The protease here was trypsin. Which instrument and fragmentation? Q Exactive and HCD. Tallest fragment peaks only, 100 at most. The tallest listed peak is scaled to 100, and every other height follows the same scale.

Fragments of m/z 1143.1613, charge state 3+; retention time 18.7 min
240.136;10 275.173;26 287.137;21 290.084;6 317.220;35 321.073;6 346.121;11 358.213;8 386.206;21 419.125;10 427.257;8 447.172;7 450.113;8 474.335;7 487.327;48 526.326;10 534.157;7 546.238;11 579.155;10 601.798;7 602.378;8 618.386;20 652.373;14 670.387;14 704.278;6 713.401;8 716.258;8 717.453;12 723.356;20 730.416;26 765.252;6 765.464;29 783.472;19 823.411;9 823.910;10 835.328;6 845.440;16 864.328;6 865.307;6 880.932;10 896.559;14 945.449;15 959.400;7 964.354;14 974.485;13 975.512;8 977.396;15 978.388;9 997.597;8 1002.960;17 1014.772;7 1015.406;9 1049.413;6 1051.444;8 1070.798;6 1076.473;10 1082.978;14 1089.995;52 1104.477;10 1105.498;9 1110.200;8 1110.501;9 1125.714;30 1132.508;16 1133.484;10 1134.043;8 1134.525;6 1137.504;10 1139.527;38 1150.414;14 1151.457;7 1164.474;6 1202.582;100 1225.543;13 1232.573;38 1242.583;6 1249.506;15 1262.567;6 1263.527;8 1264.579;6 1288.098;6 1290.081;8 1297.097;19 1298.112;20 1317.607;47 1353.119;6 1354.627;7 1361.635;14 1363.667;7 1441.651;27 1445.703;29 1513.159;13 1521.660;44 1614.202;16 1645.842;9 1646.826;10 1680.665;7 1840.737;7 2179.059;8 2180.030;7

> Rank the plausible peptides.
#1 VTGQC[Carbamidomethyl]C[Carbamidomethyl]EEWVC[Propionamide]DEDSIKDPMEDQDGLLGK 90%

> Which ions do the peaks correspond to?
317.220 y3
487.327 y5
730.416 y7
845.440 y8
974.485 y9
1202.582 y11
601.798 y11++
1317.607 y12
1445.703 y13
723.356 y13++
1645.842 y15
823.411 y15++
880.932 y16++
945.449 y17++
1002.960 y18++
1089.995 y19++
1139.527 y20++
1232.573 y21++
1297.097 y22++
386.206 b4
546.238 b5
964.354 b8
1249.506 b10
240.136 b3-H2O
358.213 a4
287.137 internal TGQ
290.084 internal C[Carbamidomethyl]E
321.073 internal C[Carbamidomethyl]C[Carbamidomethyl]
346.121 internal GQC[Carbamidomethyl]
419.125 internal C[Carbamidomethyl]EE
447.172 internal TGQC[Carbamidomethyl]
450.113 internal C[Carbamidomethyl]C[Carbamidomethyl]E
534.157 internal C[Propionamide]DED
579.155 internal C[Carbamidomethyl]C[Carbamidomethyl]EE
716.258 internal PMEDQD
823.910 y15++ isotope